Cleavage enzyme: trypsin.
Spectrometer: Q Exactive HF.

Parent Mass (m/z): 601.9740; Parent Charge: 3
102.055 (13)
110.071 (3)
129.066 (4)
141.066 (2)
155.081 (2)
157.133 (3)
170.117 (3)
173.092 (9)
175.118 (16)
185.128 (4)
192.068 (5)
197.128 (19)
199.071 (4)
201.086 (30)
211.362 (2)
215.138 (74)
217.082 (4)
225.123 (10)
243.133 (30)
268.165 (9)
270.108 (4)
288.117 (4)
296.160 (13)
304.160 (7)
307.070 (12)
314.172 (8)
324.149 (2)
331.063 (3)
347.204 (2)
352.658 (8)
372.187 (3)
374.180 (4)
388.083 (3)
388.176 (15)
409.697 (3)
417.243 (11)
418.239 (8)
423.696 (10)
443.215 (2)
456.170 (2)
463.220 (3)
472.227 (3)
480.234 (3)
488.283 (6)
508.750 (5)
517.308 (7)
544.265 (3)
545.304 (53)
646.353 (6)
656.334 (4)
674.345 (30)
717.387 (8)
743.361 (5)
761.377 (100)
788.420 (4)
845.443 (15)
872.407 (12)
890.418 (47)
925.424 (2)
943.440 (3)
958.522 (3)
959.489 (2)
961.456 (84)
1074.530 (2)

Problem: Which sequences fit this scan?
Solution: GTHDVHGAALGAAEVAATR
Estimated probability: 0.99

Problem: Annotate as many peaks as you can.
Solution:
y1	175.118
y3	347.204
y4	418.239
y5	517.308
y6	646.353
y7	717.387
y8	788.420
y9	845.443
y10	958.522
b6 2+	324.149
b7 2+	352.658
b8 2+	388.176
b9 2+	423.696
b10 2+	480.234
b11 2+	508.750
b12 2+	544.265
b2-H2O	141.066
Imm-E	102.055
Imm-H	110.071

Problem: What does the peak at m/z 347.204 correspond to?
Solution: m/z 347.204 is y3: the last 3 residues (ATR), charge 1+.

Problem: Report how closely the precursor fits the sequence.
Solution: theoretical_mz=601.9747; error=-1.2 ppm.

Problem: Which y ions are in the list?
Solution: y1, y3, y4, y5, y6, y7, y8, y9 and y10.

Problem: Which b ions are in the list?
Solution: b6, b7, b8, b9, b10, b11 and b12.